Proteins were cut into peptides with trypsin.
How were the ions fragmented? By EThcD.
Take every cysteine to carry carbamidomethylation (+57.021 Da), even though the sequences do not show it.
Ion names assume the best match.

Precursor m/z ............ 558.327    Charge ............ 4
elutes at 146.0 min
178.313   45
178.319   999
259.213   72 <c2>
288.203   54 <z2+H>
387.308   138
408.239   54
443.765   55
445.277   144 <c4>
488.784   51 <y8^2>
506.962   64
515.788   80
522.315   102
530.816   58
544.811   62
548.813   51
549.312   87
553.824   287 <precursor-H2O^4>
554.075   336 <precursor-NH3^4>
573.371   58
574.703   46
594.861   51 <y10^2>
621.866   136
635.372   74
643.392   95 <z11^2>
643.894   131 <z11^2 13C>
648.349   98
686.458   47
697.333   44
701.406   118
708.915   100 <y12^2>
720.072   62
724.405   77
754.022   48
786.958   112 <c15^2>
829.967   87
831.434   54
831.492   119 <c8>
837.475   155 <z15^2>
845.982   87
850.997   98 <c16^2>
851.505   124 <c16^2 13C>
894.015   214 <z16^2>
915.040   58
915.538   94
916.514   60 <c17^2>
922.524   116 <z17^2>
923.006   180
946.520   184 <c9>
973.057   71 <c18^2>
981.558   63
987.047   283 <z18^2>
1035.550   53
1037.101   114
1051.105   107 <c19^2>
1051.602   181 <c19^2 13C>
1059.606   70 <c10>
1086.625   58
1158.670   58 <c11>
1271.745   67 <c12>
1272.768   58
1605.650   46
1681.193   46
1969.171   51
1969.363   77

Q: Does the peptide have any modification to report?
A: No, there is none to report.

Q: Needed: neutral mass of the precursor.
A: Neutral mass = 4 × (m/z − 1.00728) = 2229.279 Da.

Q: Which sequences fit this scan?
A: LKEGITATDLVLTVTQMLRK
How sure: 99%